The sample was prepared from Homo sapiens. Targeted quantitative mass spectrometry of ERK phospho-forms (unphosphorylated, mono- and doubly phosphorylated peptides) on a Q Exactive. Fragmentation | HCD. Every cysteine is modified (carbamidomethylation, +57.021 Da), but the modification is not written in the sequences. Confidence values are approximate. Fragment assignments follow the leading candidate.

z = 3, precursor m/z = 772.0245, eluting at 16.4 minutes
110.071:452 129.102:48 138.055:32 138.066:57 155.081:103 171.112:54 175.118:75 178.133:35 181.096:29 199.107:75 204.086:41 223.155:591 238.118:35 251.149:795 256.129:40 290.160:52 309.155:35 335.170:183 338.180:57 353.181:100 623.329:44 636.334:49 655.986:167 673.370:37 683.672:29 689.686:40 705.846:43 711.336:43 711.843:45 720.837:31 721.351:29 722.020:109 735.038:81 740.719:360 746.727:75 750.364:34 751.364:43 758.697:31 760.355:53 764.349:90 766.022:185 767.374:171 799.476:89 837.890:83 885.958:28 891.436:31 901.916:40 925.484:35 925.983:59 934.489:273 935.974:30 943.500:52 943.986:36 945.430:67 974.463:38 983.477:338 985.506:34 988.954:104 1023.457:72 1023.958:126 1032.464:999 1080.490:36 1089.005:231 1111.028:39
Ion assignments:
175.12 y1 +R
636.33 y6
751.36 y7 +D
720.84 y14²⁺
764.35 y15²⁺ +S
837.89 y16²⁺ +F
901.92 y17²⁺ +Q
945.43 y18²⁺ +S
988.95 y19²⁺ +S
1032.46 y20²⁺ +S
1089.01 y21²⁺ +L
251.15 b2 +HL
338.18 b3 +S
711.84 y14-H2O²⁺
1023.46 y20-H2O²⁺
1023.96 y20-NH3²⁺
1080.49 y21-NH3²⁺
223.16 a2
766.02 precursor-H2O³⁺
110.07 immonium H
Likeliest peptide: HLSSSQFSSGSQSSRDVTSSSR
P(correct): 99%
Close rivals: none
Elemental formula: C91H148N32O39 | Monoisotopic mass: 2313.0581 Da | Intensity explained: 55% | Organism: Homo sapiens | Precursor neutral mass: 2313.052 Da